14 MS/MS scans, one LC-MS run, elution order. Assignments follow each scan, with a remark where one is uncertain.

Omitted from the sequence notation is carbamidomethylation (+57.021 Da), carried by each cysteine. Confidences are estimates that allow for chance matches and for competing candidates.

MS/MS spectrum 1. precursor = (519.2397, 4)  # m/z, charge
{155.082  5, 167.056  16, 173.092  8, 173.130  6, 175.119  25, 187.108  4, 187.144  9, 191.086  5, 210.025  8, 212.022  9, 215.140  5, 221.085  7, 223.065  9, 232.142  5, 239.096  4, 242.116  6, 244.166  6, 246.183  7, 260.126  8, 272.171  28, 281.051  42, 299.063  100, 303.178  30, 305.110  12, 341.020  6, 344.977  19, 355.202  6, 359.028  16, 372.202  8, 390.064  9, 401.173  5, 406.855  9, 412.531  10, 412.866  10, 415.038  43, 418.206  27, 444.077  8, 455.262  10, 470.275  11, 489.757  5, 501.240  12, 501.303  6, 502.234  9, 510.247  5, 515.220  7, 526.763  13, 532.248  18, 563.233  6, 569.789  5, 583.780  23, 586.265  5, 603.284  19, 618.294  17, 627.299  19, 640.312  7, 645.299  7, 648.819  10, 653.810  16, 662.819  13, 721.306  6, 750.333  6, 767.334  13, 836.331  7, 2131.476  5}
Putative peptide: KLNTGEAHSNNSAM(ox)ANN(deam)GAR (confidence 90%)
Peak annotations:
* 175.119 = y1+
* 303.178 = y3+
* 401.173 = y4-NH3+
* 418.206 = y4+
* 515.220 = y5-NH3+
* 526.763 = b10++
* 532.248 = y5+
* 583.780 = b11++
* 586.265 = y6-NH3+
* 603.284 = y6+
* 618.294 = b12-H2O++
* 627.299 = b12++
* 653.810 = b13-H2O++
* 662.819 = b13++
* 750.333 = y7+

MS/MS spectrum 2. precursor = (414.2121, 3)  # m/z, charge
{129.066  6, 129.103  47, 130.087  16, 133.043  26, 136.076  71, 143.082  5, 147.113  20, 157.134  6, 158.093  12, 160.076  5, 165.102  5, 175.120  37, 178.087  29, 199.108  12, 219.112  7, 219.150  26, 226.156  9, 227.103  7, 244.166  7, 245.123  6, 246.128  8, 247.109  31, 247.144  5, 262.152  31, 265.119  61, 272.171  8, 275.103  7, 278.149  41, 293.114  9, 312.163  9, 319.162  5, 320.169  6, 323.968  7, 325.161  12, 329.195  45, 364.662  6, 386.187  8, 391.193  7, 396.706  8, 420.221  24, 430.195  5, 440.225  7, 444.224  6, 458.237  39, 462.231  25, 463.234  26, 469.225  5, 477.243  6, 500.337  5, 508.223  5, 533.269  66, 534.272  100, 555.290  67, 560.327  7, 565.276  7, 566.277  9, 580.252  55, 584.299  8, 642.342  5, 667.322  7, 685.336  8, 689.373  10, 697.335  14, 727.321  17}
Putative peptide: CPKPTTPEGPR picked at isotope +1 (confidence 99%)
Peak annotations:
* 133.043 = a1+
* 158.093 = y1-NH3+
* 165.102 = y3++
* 175.120 = y1+
* 272.171 = y2+
* 278.149 = y5++
* 329.195 = y3+
* 386.187 = b3+
* 440.225 = y4-H2O+
* 458.237 = y4+
* 555.290 = y5+
* 566.277 = b5-H2O+
* 667.322 = b6-H2O+
* 685.336 = b6+

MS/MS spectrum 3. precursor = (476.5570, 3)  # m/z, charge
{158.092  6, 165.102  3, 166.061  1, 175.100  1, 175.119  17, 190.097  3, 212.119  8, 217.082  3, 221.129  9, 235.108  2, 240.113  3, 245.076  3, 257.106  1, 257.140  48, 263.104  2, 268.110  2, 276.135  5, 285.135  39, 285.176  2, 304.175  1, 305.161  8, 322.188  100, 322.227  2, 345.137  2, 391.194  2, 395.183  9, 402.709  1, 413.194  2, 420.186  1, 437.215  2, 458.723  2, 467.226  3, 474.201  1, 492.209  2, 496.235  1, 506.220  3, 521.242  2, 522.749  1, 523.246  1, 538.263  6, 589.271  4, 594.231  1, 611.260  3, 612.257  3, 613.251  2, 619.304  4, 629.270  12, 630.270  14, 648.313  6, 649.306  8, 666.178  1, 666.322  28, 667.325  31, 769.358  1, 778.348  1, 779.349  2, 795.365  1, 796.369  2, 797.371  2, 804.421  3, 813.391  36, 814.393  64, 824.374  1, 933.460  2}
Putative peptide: TFDEEGKIDSER picked at isotope +2 (confidence 90%)
Peak annotations:
* 158.092 = y1-NH3+
* 175.119 = y1+
* 221.129 = a2+
* 391.194 = y3+
* 402.709 = y7++
* 458.723 = y8-NH3++
* 506.220 = y4+
* 522.749 = y9-H2O++
* 523.246 = y9-NH3++
* 589.271 = y10++
* 619.304 = y5+
* 804.421 = y7+
* 933.460 = y8+

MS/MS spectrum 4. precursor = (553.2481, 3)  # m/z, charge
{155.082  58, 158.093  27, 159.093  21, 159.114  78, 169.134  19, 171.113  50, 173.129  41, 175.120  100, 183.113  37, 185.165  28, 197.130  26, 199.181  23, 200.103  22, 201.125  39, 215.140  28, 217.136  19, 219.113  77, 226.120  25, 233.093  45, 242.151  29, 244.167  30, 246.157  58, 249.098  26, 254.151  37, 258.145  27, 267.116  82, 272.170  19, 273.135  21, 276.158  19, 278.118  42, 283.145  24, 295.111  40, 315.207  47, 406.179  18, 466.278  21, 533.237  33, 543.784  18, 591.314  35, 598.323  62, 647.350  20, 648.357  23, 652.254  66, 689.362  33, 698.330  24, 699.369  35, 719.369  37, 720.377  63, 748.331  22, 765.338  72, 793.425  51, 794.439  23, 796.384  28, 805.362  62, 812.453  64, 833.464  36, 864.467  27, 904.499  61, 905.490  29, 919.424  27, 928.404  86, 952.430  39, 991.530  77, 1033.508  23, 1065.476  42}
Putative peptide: YNATAAHYIGEMCR picked at isotope +1 (confidence 90%)
Peak annotations:
* 158.093 = y1-NH3+
* 175.120 = y1+
* 278.118 = b2+
* 533.237 = y8++
* 652.254 = y5+
* 765.338 = y6+
* 928.404 = y7+
* 1065.476 = y8+

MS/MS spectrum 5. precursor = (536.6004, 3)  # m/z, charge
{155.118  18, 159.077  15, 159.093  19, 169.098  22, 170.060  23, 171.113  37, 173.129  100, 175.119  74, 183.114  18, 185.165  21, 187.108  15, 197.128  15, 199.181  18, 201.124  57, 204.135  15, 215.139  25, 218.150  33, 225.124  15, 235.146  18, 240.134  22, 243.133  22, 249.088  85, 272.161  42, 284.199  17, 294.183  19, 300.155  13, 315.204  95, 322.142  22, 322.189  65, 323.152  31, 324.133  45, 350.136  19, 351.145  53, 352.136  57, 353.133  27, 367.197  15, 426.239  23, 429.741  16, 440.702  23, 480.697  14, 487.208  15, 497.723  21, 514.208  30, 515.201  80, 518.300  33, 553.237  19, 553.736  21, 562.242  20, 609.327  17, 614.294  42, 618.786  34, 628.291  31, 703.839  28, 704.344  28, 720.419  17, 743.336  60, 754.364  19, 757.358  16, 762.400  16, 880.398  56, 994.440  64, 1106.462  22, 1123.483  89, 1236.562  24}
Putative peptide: VTGLIENHEYEFR picked at isotope +1 (confidence 99%)
Peak annotations:
* 159.077 = int TG
* 171.113 = int GL
* 173.129 = a2+
* 175.119 = y1+
* 183.114 = b2-H2O+
* 201.124 = b2+
* 215.139 = int IE-CO
* 225.124 = int IE-H2O
* 240.134 = b3-H2O+
* 243.133 = int IE
* 272.161 = int TGL
* 284.199 = int GLI
* 322.189 = y2+
* 440.702 = y6++
* 497.723 = y7++
* 553.237 = y8-H2O++
* 553.736 = y8-NH3++
* 562.242 = y8++
* 614.294 = y4+
* 618.786 = y9++
* 703.839 = y11++
* 704.344 = y11++ iso1
* 743.336 = y5+
* 754.364 = y12++
* 880.398 = y6+
* 994.440 = y7+
* 1106.462 = y8-NH3+
* 1123.483 = y8+
* 1236.562 = y9+

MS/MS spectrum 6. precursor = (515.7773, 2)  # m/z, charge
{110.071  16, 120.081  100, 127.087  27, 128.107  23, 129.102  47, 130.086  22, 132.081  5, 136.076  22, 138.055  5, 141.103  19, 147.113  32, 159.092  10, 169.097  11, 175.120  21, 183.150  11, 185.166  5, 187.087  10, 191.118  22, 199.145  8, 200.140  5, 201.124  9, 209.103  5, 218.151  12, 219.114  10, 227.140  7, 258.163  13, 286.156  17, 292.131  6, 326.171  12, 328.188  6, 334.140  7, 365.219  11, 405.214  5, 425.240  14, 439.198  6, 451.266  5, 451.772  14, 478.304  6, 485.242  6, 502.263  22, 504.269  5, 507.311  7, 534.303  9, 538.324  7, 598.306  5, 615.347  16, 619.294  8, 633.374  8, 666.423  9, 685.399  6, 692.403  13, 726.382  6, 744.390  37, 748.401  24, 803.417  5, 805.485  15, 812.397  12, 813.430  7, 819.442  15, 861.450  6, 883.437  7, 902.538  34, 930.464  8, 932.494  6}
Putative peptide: VWELPTER picked at isotope +1 (confidence 90%)
Peak annotations:
* 159.092 = imm W
* 175.120 = y1+
* 258.163 = a2+
* 286.156 = b2+
* 405.214 = y3+
* 502.263 = y4+
* 615.347 = y5+
* 726.382 = b6+
* 744.390 = y6+
* 930.464 = y7+

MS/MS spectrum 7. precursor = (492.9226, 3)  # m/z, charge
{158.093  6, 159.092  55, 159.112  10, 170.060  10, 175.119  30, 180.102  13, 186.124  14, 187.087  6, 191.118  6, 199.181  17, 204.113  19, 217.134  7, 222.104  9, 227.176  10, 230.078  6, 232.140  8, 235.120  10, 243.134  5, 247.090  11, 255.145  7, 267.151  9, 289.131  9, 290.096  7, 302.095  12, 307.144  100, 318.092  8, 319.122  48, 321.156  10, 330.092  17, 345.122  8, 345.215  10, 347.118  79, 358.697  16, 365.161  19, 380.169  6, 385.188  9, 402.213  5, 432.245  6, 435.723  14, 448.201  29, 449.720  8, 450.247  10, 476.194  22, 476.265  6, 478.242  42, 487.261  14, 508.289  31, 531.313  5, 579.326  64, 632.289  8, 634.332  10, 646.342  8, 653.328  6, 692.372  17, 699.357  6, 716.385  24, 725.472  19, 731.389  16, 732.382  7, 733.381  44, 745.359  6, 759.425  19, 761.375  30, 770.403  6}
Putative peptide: RGELPWHAGIYR plus a sodium ion in place of a proton (+21.982 Da), site not determined (confidence 90%)
Peak annotations:
* 158.093 = y1-NH3+
* 159.092 = imm W
* 175.119 = y1+
* 321.156 = y2-NH3+
* 358.697 = y6++
* 449.720 = b7++
* 450.247 = a4+
* 478.242 = b4+
* 508.289 = y4+
* 579.326 = y5+
* 699.357 = y6-NH3+
* 716.385 = y6+
* 733.381 = a6+
* 761.375 = b6+

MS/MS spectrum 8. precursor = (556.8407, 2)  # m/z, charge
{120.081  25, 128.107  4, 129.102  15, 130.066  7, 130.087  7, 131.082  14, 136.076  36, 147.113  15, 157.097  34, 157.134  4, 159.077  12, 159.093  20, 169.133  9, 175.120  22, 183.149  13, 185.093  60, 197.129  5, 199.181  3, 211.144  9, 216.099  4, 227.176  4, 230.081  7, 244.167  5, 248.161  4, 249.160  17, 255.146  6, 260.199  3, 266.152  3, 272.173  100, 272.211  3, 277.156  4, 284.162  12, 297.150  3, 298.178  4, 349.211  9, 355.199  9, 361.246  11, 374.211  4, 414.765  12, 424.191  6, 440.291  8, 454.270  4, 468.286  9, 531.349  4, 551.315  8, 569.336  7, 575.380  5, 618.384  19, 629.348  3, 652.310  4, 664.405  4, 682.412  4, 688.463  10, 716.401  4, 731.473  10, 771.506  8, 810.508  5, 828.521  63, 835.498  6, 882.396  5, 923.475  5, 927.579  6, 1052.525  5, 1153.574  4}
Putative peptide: SPVPLSGITLK picked at isotope +1 (confidence 99%)
Peak annotations:
* 129.102 = y1-H2O+
* 130.087 = y1-NH3+
* 147.113 = y1+
* 157.097 = a2+
* 185.093 = b2+
* 260.199 = y2+
* 266.152 = b3-H2O+
* 284.162 = b3+
* 298.178 = int PLS
* 355.199 = int PLSG
* 361.246 = y3+
* 414.765 = y8++
* 468.286 = int PLSGI
* 531.349 = y5+
* 618.384 = y6+
* 731.473 = y7+
* 810.508 = y8-H2O+
* 828.521 = y8+
* 927.579 = y9+

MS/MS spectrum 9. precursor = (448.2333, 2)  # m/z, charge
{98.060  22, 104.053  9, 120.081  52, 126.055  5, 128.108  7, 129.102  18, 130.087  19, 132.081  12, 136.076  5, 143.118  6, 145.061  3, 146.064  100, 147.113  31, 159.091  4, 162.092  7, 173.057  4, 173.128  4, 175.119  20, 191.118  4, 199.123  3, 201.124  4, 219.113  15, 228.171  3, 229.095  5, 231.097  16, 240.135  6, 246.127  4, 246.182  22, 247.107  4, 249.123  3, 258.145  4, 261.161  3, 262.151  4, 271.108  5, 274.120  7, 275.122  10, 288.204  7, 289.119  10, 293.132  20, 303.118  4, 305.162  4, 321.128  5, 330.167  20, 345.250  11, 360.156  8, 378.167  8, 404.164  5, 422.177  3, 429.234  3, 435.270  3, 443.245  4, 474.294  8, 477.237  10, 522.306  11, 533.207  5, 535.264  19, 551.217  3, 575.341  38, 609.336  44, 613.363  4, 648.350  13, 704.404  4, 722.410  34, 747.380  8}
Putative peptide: (+26)-M(ox)FTEVVK (confidence 90%)
Peak annotations:
* 104.053 = imm M
* 120.081 = imm F
* 129.102 = y1-H2O+
* 130.087 = y1-NH3+
* 146.064 = a1+
* 147.113 = y1+
* 228.171 = y2-H2O+
* 231.097 = int TE
* 246.182 = y2+
* 249.123 = int FT
* 293.132 = a2+
* 303.118 = b2-H2O+
* 321.128 = b2+
* 330.167 = int TEV
* 345.250 = y3+
* 360.156 = int FTE-H2O
* 378.167 = int FTE
* 404.164 = b3-H2O+
* 422.177 = b3+
* 429.234 = int TEVV
* 474.294 = y4+
* 477.237 = int FTEV
* 533.207 = b4-H2O+
* 551.217 = b4+
* 575.341 = y5+
* 704.404 = y6-H2O+
* 722.410 = y6+

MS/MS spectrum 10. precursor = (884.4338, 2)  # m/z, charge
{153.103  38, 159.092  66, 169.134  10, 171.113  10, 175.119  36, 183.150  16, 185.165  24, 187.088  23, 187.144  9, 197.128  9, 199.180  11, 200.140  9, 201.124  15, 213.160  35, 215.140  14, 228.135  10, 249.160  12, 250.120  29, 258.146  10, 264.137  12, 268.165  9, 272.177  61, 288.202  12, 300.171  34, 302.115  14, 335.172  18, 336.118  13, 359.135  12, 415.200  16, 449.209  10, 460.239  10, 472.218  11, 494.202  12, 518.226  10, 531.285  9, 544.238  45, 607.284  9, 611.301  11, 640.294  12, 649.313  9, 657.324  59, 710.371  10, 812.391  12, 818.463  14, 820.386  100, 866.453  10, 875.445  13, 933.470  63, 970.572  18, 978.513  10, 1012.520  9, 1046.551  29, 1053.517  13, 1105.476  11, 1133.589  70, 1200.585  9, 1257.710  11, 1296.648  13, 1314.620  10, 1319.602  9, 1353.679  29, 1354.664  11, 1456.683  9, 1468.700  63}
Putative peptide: LWDGYSLLYID(-h2o)GNEK (confidence 60%); LWDGYSLLYIDGNE(-h2o)K (confidence 30%)
These differ only in where the modification sits.
Peak annotations, assuming the first:
* 159.092 = imm W
* 201.124 = int SL
* 258.146 = y2-H2O+
* 272.177 = a2+
* 300.171 = b2+
* 302.115 = int WD
* 336.118 = int DGY
* 359.135 = int WDG
* 415.200 = b3+
* 472.218 = b4+
* 544.238 = y5+
* 640.294 = y6-NH3+
* 657.324 = y6+
* 820.386 = y7+
* 933.470 = y8+
* 1046.551 = y9+
* 1133.589 = y10+
* 1296.648 = y11+
* 1353.679 = y12+
* 1468.700 = y13+

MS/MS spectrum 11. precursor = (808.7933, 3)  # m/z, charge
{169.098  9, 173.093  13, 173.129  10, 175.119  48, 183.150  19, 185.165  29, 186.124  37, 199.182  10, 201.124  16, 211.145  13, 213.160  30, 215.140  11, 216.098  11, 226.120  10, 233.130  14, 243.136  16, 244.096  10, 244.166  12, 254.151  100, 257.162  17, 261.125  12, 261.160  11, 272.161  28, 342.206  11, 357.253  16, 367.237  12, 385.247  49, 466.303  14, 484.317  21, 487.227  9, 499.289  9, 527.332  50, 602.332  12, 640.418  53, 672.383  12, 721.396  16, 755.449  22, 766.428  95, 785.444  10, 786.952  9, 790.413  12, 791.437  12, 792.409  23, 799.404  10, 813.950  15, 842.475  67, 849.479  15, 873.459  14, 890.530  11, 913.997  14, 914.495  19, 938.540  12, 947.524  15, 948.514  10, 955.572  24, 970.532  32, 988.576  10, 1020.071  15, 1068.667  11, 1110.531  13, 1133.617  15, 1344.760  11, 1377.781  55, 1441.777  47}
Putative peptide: ATVLVIEAGKPEM(ox)LISDIPALAR picked at isotope +1 (confidence 95%)
Peak annotations:
* 169.098 = int PA
* 173.093 = b2+
* 173.129 = int TV-CO
* 175.119 = y1+
* 183.150 = int IP-CO
* 185.165 = int VL-CO
* 186.124 = int GK
* 201.124 = int TV
* 211.145 = int IP
* 213.160 = int VL
* 215.140 = int IE-CO
* 243.136 = int IE
* 244.166 = a3+
* 254.151 = b3-H2O+
* 257.162 = int AGK
* 272.161 = b3+
* 342.206 = int VIE
* 357.253 = a4+
* 367.237 = b4-H2O+
* 385.247 = b4+
* 466.303 = b5-H2O+
* 484.317 = b5+
* 487.227 = int PEM(ox)L
* 527.332 = y5+
* 640.418 = y6+
* 721.396 = y13++
* 755.449 = y7+
* 785.444 = y14++
* 813.950 = y15++
* 842.475 = y8+
* 849.479 = y16++
* 913.997 = y17++
* 914.495 = y17++ iso1
* 938.540 = y9-NH3+
* 955.572 = y9+
* 970.532 = y18++
* 1020.071 = y19++
* 1068.667 = y10+
* 1377.781 = y13-CH4SO+
* 1441.777 = y13+

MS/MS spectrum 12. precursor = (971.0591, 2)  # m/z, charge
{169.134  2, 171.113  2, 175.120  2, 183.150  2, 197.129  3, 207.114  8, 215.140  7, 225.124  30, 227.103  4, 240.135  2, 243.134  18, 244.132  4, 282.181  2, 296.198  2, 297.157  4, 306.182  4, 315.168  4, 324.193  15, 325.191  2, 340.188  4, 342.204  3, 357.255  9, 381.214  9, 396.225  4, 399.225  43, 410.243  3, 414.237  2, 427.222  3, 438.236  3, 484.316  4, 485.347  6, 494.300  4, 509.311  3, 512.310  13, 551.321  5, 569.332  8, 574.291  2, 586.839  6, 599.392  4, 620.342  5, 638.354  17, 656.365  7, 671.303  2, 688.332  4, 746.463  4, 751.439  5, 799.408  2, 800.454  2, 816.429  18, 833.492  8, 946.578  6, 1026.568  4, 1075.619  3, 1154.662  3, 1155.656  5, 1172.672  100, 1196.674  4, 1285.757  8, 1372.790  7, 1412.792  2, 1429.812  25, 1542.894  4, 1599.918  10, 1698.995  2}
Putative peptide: (ac)-LSVGLGSIPELSFNKPIK (confidence 80%)
Peak annotations:
* 171.113 = int GL
* 215.140 = a2+
* 225.124 = b2-H2O+
* 227.103 = int PE
* 243.134 = b2+
* 244.132 = int SVG
* 315.168 = int GLGS
* 324.193 = b3-H2O+
* 340.188 = int IPE
* 342.204 = b3+
* 357.255 = y3+
* 381.214 = b4-H2O+
* 399.225 = b4+
* 427.222 = int SIPE
* 484.316 = a5+
* 485.347 = y4+
* 494.300 = b5-H2O+
* 512.310 = b5+
* 551.321 = b6-H2O+
* 569.332 = b6+
* 574.291 = int PELSF
* 586.839 = y10++
* 599.392 = y5+
* 638.354 = b7-H2O+
* 656.365 = b7+
* 688.332 = int PELSFN
* 746.463 = y6+
* 751.439 = b8-H2O+
* 833.492 = y7+
* 946.578 = y8+
* 1075.619 = y9+
* 1154.662 = y10-H2O+
* 1155.656 = y10-NH3+
* 1172.672 = y10+
* 1285.757 = y11+
* 1372.790 = y12+
* 1412.792 = y13-NH3+
* 1429.812 = y13+
* 1542.894 = y14+
* 1599.918 = y15+
* 1698.995 = y16+

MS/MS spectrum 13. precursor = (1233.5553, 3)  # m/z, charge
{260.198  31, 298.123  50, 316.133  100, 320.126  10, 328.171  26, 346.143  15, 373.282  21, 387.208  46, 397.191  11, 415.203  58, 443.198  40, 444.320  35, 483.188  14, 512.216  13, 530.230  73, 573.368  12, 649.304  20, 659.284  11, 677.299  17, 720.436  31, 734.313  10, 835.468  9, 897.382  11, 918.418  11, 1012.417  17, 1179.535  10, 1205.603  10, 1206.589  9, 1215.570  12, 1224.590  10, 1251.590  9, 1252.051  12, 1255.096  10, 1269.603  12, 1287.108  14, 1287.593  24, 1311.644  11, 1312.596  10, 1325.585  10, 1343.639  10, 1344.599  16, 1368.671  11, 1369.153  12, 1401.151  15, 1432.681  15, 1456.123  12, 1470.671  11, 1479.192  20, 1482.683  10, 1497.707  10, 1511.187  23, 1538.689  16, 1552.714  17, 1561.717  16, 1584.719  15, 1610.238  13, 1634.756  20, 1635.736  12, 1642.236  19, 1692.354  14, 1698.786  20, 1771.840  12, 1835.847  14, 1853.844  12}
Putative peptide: SPMVDFGYDIANFYEIHHEYGTM(ox)EDFEALLK picked at isotope +1 (confidence 99%)
Peak annotations:
* 260.198 = y2+
* 298.123 = b3-H2O+
* 316.133 = b3+
* 320.126 = int DFG
* 328.171 = int PMV
* 346.143 = int MVD
* 373.282 = y3+
* 387.208 = a4+
* 397.191 = b4-H2O+
* 415.203 = b4+
* 443.198 = int PMVD
* 444.320 = y4+
* 483.188 = int DFGY
* 512.216 = b5-H2O+
* 530.230 = b5+
* 573.368 = y5+
* 649.304 = a6+
* 659.284 = b6-H2O+
* 677.299 = b6+
* 720.436 = y6+
* 734.313 = b7+
* 835.468 = y7+
* 897.382 = b8+
* 918.418 = y15++
* 1012.417 = b9+
* 1205.603 = y11-CH4SO+
* 1251.590 = y20++
* 1255.096 = y21-CH4SO++
* 1269.603 = y11+
* 1287.108 = y21++
* 1311.644 = y22-CH4SO++
* 1343.639 = y22++
* 1368.671 = y12-CH4SO+
* 1369.153 = y23-CH4SO++
* 1401.151 = y23++
* 1432.681 = y12+
* 1479.192 = y25-CH4SO++
* 1482.683 = y24++
* 1511.187 = y25++
* 1561.717 = y13+
* 1584.719 = y26++
* 1610.238 = y27-CH4SO++
* 1642.236 = y27++
* 1698.786 = y14+
* 1771.840 = y15-CH4SO+
* 1835.847 = y15+

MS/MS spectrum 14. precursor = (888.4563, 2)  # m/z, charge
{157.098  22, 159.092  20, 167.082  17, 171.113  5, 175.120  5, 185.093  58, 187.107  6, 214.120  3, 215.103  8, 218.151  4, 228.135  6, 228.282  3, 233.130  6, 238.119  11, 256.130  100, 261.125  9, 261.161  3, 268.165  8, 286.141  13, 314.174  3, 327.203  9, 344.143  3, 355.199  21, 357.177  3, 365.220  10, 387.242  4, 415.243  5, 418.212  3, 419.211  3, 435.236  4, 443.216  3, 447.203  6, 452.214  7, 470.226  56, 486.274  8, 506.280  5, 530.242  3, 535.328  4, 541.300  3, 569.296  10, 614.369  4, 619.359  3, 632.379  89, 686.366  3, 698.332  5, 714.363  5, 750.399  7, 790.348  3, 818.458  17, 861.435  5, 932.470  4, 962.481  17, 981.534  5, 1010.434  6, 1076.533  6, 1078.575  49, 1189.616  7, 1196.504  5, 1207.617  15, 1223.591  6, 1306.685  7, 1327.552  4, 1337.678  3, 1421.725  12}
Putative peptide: (ac)-AAAVDVEPYWPGLFAK (confidence 90%)
Peak annotations:
* 157.098 = a2+
* 159.092 = imm W
* 167.082 = b2-H2O+
* 171.113 = int AV
* 185.093 = b2+
* 187.107 = int VD-CO
* 215.103 = int VD
* 218.151 = y2+
* 228.135 = a3+
* 233.130 = int PY-CO
* 238.119 = b3-H2O+
* 256.130 = b3+
* 261.125 = int PY
* 261.161 = int LF
* 268.165 = int PGL
* 286.141 = int AVD
* 314.174 = int VDV
* 327.203 = a4+
* 355.199 = b4+
* 357.177 = int AAVD
* 365.220 = y3+
* 443.216 = int VDVE
* 447.203 = int PYW
* 452.214 = b5-H2O+
* 470.226 = b5+
* 486.274 = int PGLFA
* 535.328 = y5+
* 541.300 = a6+
* 569.296 = b6+
* 632.379 = y6+
* 698.332 = b7+
* 714.363 = int PYWPGL
* 818.458 = y7+
* 1078.575 = y9+
* 1189.616 = y10-H2O+
* 1207.617 = y10+
* 1306.685 = y11+
* 1421.725 = y12+

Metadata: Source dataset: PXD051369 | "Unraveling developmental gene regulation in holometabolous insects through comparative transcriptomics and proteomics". Source organism: Bombyx mori. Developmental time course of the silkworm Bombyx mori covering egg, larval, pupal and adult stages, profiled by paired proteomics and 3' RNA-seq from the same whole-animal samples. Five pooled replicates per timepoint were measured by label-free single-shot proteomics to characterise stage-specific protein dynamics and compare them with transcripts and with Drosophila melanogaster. Conditions of this sample: material: whole animal; time: pupa, day 3 post-pupation; stage: pupa. The enzyme used for digestion was trypsin. The mass spectrometer used was Orbitrap Exploris 480, with HCD as the fragmentation method.